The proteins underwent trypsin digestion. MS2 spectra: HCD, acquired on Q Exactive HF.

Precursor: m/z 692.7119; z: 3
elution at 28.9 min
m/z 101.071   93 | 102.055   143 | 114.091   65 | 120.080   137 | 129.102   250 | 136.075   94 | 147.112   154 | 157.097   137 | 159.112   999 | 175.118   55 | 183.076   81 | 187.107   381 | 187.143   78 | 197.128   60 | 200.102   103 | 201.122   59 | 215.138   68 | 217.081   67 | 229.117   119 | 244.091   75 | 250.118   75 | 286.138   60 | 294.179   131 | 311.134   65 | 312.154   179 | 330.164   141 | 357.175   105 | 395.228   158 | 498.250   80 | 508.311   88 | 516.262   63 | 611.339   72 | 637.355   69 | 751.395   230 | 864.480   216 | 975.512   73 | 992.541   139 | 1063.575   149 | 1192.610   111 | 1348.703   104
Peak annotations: {"147.112": "y1+", "294.179": "y2+", "395.228": "y3+", "508.311": "y4+", "637.355": "y5+", "751.395": "y6+", "864.480": "y7+", "992.541": "y8+", "1063.575": "y9+", "1192.610": "y10+", "1348.703": "y12+", "187.107": "b2+", "516.262": "b5+", "129.102": "y1-H2O+", "975.512": "y8-NH3+", "498.250": "b5-H2O+", "611.339": "b6-H2O+", "159.112": "a2+", "157.097": "int. VG", "187.143": "int. TI-CO", "197.128": "int. TI-H2O", "200.102": "int. AQ", "201.122": "int. LD-CO", "215.138": "int. TI", "217.081": "int. DT", "229.117": "int. LD", "244.091": "int. NE", "286.138": "int. GVE", "312.154": "int. LDT-H2O", "330.164": "int. LDT", "357.175": "int. LNE", "101.071": "imm(Q)", "102.055": "imm(E)", "120.080": "imm(F)"}
Sequence: SVLDTIVGVEAQLNELTFK
Match probability: 99%
PTMs: none
Calculated monoisotopic mass: 2075.1150 Da
Mass error: -0.6 ppm
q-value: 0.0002
Residues the ladder does not order: S1-V2, L3-T5, I6-V7, G8-V9